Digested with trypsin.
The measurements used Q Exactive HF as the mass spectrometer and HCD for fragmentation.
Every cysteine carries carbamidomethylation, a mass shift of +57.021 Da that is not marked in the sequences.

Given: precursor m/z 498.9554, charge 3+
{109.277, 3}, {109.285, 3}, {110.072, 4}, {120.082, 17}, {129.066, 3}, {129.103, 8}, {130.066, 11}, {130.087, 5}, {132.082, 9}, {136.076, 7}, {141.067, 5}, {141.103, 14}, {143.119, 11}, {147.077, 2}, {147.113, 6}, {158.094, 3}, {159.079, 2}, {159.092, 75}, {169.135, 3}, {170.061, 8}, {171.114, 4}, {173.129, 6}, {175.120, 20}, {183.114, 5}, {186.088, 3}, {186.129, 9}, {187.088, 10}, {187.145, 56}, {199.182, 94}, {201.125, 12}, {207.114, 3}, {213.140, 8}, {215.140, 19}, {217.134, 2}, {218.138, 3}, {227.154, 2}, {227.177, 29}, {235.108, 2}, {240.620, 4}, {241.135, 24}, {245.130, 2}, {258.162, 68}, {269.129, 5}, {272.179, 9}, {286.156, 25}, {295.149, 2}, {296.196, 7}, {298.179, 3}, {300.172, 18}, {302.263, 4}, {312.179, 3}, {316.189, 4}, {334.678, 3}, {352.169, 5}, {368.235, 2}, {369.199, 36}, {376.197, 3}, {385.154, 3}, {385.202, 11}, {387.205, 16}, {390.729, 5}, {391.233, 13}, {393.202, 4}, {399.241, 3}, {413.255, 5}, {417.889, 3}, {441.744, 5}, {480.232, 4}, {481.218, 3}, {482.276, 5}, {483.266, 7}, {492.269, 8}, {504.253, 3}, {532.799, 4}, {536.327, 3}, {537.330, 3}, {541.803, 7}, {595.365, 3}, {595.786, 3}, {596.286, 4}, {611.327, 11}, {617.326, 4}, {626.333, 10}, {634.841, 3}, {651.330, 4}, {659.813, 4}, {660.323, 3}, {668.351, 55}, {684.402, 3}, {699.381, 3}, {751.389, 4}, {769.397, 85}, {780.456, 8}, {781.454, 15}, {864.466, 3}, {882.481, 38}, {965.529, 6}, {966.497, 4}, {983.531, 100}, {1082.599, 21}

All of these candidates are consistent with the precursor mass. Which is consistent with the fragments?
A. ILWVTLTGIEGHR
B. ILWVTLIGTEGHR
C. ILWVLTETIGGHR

ILWVTLTGIEGHR, labeled A.

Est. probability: 0.99
Labelled peaks: y1 = 175.120, y2 = 312.179, y3 = 369.199, y5 = 611.327, y6 = 668.351, y6 2+ = 334.678, y7 = 769.397, y7 2+ = 385.202, y8 = 882.481, y8 2+ = 441.744, y9 = 983.531, y9 2+ = 492.269, y10 = 1082.599, y10 2+ = 541.803, y11 2+ = 634.841, b2 = 227.177, b3 = 413.255, y1-NH3 = 158.094, y2-NH3 = 295.149, y4-H2O = 480.232, y4-NH3 = 481.218, y4-H2O 2+ = 240.620, y7-H2O = 751.389, y7-H2O 2+ = 376.197, y8-H2O = 864.466, y9-NH3 = 966.497, y9-H2O 2+ = 483.266, y10-H2O 2+ = 532.799, y11-NH3 2+ = 626.333, b5-H2O = 595.365, a2 = 199.182, int. GI-CO = 143.119, int. GI = 171.114, int. VT-CO = 173.129, int. VT-H2O = 183.114, int. TL-CO = 187.145, int. VT = 201.125, int. TL = 215.140, int. WV-CO = 258.162, int. WV = 286.156, int. TLT-H2O = 298.179, int. LW = 300.172, int. TLT = 316.189, int. WVT = 387.205, int. LWV = 399.241, immonium H = 110.072, immonium W = 159.092